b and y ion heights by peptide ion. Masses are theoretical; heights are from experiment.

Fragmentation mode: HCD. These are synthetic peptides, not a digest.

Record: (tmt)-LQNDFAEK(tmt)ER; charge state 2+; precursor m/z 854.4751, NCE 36
peak 175.119 / 42 "y1"
peak 343.254 / 54 "b1"
peak 471.313 / 30 "b2"
peak 504.787 / 23 "y6^2"
peak 661.419 / 41 "y3"
peak 683.352 / 12 "y9^2"
peak 700.383 / 98 "b4"
peak 702.898 / 7 "b8^2"
peak 767.419 / 32 "b9^2"
peak 918.488 / 10 "b6"
peak 1008.568 / 100 "y6"
peak 1047.531 / 29 "b7"
peak 1237.637 / 28 "y8"
peak 1365.696 / 44 "y9"
peak 1404.789 / 10 "b8"

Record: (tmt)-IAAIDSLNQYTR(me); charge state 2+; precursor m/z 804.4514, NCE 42
peak 189.135 / 100 "y1"
peak 290.182 / 4 "y2"
peak 343.254 / 72 "b1"
peak 414.291 / 63 "b2"
peak 453.246 / 4 "y3"
peak 485.328 / 65 "b3"
peak 598.413 / 12 "b4"
peak 695.347 / 5 "y5"
peak 713.440 / 51 "b5"
peak 800.472 / 41 "b6"
peak 808.431 / 6 "y6"
peak 895.463 / 57 "y7"
peak 913.556 / 13 "b7"
peak 1010.490 / 11 "y8"
peak 1027.599 / 12 "b8"
peak 1123.574 / 6 "y9"
peak 1194.611 / 10 "y10"
peak 1265.648 / 28 "y11"

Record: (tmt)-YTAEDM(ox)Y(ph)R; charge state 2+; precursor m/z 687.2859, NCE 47
peak 175.119 / 100 "y1"
peak 393.234 / 65 "b1"
peak 418.149 / 47 "y2"
peak 494.281 / 56 "b2"
peak 565.318 / 46 "b3"
peak 694.361 / 34 "b4"
peak 809.388 / 79 "b5"

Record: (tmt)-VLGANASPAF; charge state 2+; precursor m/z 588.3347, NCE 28
peak 166.086 / 3 "y1"
peak 237.123 / 10 "y2"
peak 329.239 / 7 "b1"
peak 334.176 / 100 "y3"
peak 421.208 / 8 "y4"
peak 442.323 / 6 "b2"
peak 499.344 / 5 "b3"
peak 570.381 / 7 "b4"
peak 684.424 / 16 "b5"
peak 755.461 / 19 "b6"
peak 842.493 / 64 "b7"

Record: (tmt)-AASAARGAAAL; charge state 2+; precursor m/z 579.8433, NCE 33
peak 132.102 / 18 "y1"
peak 203.139 / 34 "y2"
peak 274.176 / 6 "y3"
peak 301.207 / 59 "b1"
peak 345.213 / 6 "y4"
peak 372.244 / 26 "b2"
peak 379.230 / 68 "b6^2"
peak 407.740 / 7 "b7^2"
peak 443.259 / 18 "b8^2"
peak 459.276 / 10 "b3"
peak 478.777 / 43 "b9^2"
peak 514.296 / 100 "b10^2"
peak 530.314 / 19 "b4"
peak 558.336 / 10 "y6"
peak 601.351 / 25 "b5"
peak 629.373 / 10 "y7"
peak 700.410 / 12 "y8"
peak 787.442 / 35 "y9"
peak 858.479 / 63 "y10"

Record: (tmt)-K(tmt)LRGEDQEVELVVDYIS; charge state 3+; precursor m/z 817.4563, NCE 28
peak 219.134 / 14 "y2"
peak 579.356 / 5 "b6^2"
peak 707.906 / 4 "b8^2"
peak 757.441 / 9 "b9^2"
peak 821.962 / 23 "b10^2"
peak 878.504 / 46 "b11^2"
peak 928.038 / 49 "b12^2"
peak 977.572 / 16 "b13^2"
peak 1035.086 / 100 "b14^2"
peak 1116.617 / 50 "b15^2"
peak 1157.704 / 1 "b6"